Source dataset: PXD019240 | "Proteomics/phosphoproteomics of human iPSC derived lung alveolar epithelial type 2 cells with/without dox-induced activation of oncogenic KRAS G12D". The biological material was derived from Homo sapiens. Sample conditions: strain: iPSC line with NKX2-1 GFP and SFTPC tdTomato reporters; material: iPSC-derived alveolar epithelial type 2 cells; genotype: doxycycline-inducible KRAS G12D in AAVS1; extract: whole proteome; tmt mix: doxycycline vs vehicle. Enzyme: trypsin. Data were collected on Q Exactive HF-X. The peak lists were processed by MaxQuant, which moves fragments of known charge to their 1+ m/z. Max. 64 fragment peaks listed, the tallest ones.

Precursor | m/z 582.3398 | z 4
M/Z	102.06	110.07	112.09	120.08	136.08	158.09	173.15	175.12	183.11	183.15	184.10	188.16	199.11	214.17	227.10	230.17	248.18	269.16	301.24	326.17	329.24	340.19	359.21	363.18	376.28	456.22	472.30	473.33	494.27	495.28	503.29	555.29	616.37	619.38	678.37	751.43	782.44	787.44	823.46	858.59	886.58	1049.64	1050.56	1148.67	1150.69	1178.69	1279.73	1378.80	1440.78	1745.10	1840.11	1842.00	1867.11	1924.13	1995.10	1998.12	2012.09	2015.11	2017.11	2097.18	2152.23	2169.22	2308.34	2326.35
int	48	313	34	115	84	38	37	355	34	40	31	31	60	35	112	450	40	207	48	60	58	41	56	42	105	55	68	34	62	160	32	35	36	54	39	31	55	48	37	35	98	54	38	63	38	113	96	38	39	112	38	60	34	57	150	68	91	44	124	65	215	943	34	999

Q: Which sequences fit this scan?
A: (tmt)-VAK(tmt)EYETVMK(tmt)GLDR
Estimated probability: 0.99
Competing matches: -

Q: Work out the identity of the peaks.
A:
immonium E: 102.06
immonium R-NH3: 112.09
immonium Y: 136.08
y1-NH3: 158.09
y1: 175.12
whole tag: 230.17
a1: 301.24
b1: 329.24
a4: 858.59
b4: 886.58
b5: 1049.64
y8: 1148.67
a6: 1150.69
b6: 1178.69
b7: 1279.73
b8: 1378.80
y10: 1440.78
b10: 1867.11
b11: 1924.13
y13: 1998.12
b13: 2152.23
p: 2326.35

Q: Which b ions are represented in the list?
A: b1, b4, b5, b6, b7, b8, b10, b11 and b13.